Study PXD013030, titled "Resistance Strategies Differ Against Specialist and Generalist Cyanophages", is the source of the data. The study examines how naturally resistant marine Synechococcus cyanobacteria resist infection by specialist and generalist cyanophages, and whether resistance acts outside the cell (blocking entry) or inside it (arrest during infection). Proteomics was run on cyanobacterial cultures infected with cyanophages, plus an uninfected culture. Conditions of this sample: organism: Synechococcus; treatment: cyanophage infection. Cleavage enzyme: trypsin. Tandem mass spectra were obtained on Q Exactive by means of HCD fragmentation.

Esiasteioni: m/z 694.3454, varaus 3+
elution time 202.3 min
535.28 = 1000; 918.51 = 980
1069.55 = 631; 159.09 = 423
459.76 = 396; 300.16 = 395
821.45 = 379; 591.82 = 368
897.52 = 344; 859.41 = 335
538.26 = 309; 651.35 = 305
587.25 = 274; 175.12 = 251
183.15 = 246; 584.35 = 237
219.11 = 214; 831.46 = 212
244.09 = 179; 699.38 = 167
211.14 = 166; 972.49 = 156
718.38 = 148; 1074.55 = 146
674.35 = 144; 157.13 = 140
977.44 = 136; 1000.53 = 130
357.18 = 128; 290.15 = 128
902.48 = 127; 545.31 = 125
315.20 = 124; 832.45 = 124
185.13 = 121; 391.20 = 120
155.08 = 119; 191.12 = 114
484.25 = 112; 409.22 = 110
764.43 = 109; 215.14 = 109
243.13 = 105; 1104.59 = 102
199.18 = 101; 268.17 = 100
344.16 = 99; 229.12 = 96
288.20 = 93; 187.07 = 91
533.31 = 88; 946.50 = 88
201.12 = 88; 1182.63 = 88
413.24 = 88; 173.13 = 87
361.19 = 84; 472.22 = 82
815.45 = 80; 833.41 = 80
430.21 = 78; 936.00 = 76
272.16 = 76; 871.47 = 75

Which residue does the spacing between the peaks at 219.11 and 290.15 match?
The residue mass of alanine (A) is 71.04, which matches the gap of 71.04.

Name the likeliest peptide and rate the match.
FAATPVM[+15.9949]QDWPGLIEAYR
Estimated confidence: secure
Lower-ranked matches: none close

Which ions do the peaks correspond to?
175.12 y1 +R; 409.22 y3 +AY; 538.26 y4 +E; 651.35 y5 +I; 764.43 y6 +L; 821.45 y7 +G; 918.51 y8 +P; 459.76 y8^2; 1104.59 y9 +W; 219.11 b2 +FA; 290.15 b3 +A; 391.20 b4 +T; 977.44 b9; 191.12 a2; 268.17 internal-PGL; 344.16 internal-PVM[+15.9949]; 413.24 internal-GLIE; 159.09 Imm-W

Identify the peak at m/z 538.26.
The ion y4 gives the peak at m/z 538.26; it corresponds to the last 4 residues (EAYR), charge 1+.

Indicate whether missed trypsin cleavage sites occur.
Missed cleavages: none.